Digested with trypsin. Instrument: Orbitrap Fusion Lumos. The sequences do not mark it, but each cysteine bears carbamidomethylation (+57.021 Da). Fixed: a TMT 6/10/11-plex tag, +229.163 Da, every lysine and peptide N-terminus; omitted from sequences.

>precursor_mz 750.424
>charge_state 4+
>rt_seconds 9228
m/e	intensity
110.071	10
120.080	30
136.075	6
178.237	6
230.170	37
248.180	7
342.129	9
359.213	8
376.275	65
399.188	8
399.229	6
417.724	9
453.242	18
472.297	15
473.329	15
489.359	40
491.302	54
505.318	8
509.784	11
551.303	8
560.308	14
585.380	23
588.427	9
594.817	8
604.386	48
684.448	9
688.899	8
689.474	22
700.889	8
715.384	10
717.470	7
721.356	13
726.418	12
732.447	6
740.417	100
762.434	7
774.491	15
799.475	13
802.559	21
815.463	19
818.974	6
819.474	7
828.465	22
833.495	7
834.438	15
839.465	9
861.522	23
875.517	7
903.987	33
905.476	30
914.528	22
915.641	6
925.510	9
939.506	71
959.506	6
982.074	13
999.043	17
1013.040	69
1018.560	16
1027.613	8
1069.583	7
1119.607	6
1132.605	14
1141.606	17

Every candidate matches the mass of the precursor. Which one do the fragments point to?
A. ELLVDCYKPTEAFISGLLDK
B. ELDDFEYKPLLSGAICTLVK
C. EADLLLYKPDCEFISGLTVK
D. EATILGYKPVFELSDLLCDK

A
The b and y ion matches total 19 for A, 5 for B, 3 for C and 3 for D.

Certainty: 99%
Annotated peaks:
120.080 Imm-F
136.075 Imm-Y
230.170 cleaved tag
359.213 b1
376.275 y1
399.188 PTEA internal
472.297 b2
491.302 y2
585.380 b3
604.386 y3
684.448 b4
717.470 y4
740.417 b8++
774.491 y5
799.475 b5
839.465 b10++
861.522 y6
903.987 b11++
939.506 b12++
959.506 b6
1013.040 b13++
1069.583 b14++
1132.605 b16-H2O++
1141.606 b16++